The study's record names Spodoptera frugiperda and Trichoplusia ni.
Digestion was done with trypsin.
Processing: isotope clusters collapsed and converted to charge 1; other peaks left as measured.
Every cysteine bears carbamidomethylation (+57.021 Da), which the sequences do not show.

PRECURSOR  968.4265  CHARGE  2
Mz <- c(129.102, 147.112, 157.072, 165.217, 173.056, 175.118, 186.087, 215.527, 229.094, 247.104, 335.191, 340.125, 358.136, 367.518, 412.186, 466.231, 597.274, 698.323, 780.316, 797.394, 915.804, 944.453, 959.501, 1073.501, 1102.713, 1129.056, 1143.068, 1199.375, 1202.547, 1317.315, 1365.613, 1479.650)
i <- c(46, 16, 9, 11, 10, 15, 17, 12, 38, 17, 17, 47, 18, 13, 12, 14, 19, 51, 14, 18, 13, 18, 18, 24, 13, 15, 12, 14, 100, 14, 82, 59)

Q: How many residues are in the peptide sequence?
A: It has 17 residues.

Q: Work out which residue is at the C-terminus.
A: K, lysine.

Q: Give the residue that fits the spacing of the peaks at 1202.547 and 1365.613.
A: Observed 163.066, residue mass 163.063, matched to tyrosine (Y).

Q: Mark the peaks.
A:
147.11 y1 +K
335.19 y3 +TS
466.23 y4 +M
597.27 y5 +M
698.32 y6 +T
797.39 y7 +V
944.45 y8 +F
1073.50 y9 +E
1202.55 y10 +E
1365.61 y11 +Y
1479.65 y12 +N
173.06 b2 +GD
358.14 b4 +GQ
129.10 y1-H2O
340.13 b4-H2O
186.09 internal GQ

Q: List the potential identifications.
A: GDGQVNYEEFVTMMTSK (secure, 99%)

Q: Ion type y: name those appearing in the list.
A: y1, y3, y4, y5, y6, y7, y8, y9, y10, y11 and y12.

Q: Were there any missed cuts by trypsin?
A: It has none.

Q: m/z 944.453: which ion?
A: Identity of m/z 944.453: y8 - the last 8 residues (FVTMMTSK), charge 1+.

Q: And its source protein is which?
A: Calmodulin-like (LOC126912921, A0A9R0EE10, Spodoptera frugiperda), residues 161 to 177; the same sequence is also encoded elsewhere (other genes: 1).